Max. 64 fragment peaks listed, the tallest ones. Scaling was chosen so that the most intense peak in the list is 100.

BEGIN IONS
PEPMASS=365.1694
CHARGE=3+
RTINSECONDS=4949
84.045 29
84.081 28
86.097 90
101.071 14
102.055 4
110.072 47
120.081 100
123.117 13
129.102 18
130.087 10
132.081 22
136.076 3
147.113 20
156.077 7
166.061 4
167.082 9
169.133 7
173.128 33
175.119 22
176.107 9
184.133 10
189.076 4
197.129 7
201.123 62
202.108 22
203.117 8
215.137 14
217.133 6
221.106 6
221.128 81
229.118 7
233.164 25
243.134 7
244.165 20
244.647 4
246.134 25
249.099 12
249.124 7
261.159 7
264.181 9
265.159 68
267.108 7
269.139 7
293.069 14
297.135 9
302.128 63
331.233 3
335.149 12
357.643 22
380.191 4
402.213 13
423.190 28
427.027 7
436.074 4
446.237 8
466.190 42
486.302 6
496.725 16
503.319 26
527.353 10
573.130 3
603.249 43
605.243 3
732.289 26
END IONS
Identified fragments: y1 +R (175.119); y2 +C(cam) (335.149); y3 +M (466.190); y4 +H (603.249); y4^2+ (302.128); y5 +E (732.289); y6^2+ +L (423.190); y7^2+ +F (496.725); b2 +TF (249.124); y5-H2O^2+ (357.643); a2 (221.128); int LE-CO (215.137); int FL-CO (233.164); int LE (243.134); int EH-H2O (249.099); int FL (261.159); int EH (267.108); int LEH (380.191); imm. E-H2O (84.045); imm. L/I (86.097); imm. E (102.055); imm. H (110.072); imm. F (120.081)
Call: TFLEHMC(cam)R
Assignment confidence: 99%
Calculated mass: 1092.4845 Da; Error: +1.7 ppm; Share of listed intensity explained: 55%; Taxon: Homo sapiens; Precursor neutral mass: 1092.486 Da

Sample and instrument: Sample source (organism): Homo sapiens. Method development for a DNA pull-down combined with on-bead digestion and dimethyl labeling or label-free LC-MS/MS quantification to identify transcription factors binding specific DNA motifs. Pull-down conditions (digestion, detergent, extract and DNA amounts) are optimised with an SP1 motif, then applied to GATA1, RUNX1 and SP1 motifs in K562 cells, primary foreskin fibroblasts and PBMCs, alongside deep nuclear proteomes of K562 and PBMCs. Conditions of this sample: material: peripheral blood mononuclear cell nuclear extract; treatment: none (nuclear proteome); extract: nuclear extract, FASP digest; method: label-free, UPS2 spike-in. Ion dissociation was performed by HCD.